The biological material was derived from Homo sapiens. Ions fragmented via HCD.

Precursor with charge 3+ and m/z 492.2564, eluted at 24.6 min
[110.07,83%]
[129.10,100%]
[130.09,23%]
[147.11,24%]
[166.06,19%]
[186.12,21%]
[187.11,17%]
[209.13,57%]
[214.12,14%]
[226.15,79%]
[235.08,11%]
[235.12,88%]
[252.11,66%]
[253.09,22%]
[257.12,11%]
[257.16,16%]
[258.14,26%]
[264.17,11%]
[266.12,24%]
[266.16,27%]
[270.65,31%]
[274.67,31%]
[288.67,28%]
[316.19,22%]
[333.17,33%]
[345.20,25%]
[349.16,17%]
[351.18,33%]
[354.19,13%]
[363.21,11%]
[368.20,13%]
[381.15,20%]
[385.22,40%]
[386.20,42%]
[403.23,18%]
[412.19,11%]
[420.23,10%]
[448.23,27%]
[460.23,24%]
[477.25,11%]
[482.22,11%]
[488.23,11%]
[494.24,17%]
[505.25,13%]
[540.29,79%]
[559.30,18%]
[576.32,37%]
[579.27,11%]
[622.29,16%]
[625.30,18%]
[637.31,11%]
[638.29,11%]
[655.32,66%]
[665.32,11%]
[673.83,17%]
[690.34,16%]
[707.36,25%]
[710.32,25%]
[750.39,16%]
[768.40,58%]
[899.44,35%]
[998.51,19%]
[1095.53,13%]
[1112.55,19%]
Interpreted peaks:
y1: 147.11
y3: 403.23
y4: 540.29
y4 2+: 270.65
y5: 655.32
y6: 768.40
y7: 899.44
y8: 998.51
y9: 1112.55
y10 2+: 625.30
y11 2+: 673.83
b2: 226.15
b3: 363.21
b4: 477.25
b5: 576.32
b5 2+: 288.67
b6: 707.36
b6 2+: 354.19
y1-H2O: 129.10
y1-NH3: 130.09
y2-H2O: 257.16
y2-NH3: 258.14
y3-H2O: 385.22
y3-NH3: 386.20
y5-H2O: 637.31
y5-NH3: 638.29
y6-H2O: 750.39
y9-NH3: 1095.53
y11-NH3 2+: 665.32
b2-NH3: 209.13
b3-H2O: 345.20
b4-NH3: 460.23
b5-NH3: 559.30
b6-NH3: 690.34
int(NV-CO): 186.12
int(NV): 214.12
int(PH): 235.12
int(HN): 252.11
int(DH): 253.09
int(QQ): 257.12
int(HQ): 266.12
int(PHN): 349.16
int(HNV): 351.18
int(DHQ): 381.15
int(PHNV): 448.23
int(HNVM): 482.22
int(IDHQ): 494.24
int(PHNVM): 579.27
imm. H: 110.07
Interpretation: KPHNVMIDHQQK
How sure: firm
Modifications: none; Elemental formula: C63H103N21O18S; Calculated mass: 1473.7511 Da; Precursor mass error: -2.5 ppm; Explained intensity: 85%; Cleavages seen: 10 of 11; Source protein: Casein kinase II subunit alpha' (CSNK2A2, P19784); Residues: 159-170; Species: Homo sapiens; Measured neutral mass: 1473.747 Da; Order not fixed by the main ion series: none